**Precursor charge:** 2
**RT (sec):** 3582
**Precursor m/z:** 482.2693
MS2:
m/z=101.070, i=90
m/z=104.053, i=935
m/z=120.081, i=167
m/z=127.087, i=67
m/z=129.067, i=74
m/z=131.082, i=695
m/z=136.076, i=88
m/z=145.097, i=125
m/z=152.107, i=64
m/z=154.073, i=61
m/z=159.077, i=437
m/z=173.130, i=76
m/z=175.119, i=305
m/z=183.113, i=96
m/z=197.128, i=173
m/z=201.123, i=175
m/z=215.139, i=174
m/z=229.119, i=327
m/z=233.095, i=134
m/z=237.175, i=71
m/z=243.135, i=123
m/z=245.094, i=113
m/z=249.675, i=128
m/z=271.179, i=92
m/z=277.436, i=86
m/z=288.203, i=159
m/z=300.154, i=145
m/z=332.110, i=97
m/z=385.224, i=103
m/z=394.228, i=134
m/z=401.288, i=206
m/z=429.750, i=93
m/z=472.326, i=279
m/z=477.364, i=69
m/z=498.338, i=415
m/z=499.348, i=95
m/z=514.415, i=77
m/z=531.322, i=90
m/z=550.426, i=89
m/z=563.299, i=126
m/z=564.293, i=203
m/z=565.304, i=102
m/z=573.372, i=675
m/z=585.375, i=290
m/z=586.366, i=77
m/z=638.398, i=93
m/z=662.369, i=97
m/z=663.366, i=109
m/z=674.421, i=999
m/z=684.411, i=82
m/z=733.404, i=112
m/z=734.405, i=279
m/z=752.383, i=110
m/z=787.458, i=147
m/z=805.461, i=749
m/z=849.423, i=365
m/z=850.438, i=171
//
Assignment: SAMTTALLR [99%]
Modified residues: none; Formula: C40H74N12O13S; Theoretical neutral mass: 962.5219 Da; Precursor mass error: +2.2 ppm; Bonds covered: 7 of 8; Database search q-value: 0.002; Source protein: Neurotransmitter-gated ion-channel ligand-binding domain-containing protein (RvY_16562-1, A0A1D1VYW6); Residues: 25-33; Neutral mass: 962.524 Da
Peak labels:
104.053 imm. M
131.082 a2
159.077 b2
175.119 y1
233.095 int MT
271.179 y2-NH3
288.203 y2
394.228 y7-H2O++
401.288 y3
429.750 y8-H2O++
472.326 y4
573.372 y5
674.421 y6
787.458 y7-H2O
805.461 y7

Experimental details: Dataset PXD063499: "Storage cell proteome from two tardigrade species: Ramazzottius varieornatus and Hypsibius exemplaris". The study's record names Ramazzottius varieornatus and Hypsibius exemplaris. The sample: material: storage cells; treatment: starved 48 h. Cleavage enzyme: trypsin. Measured on Orbitrap Exploris 480 (HCD).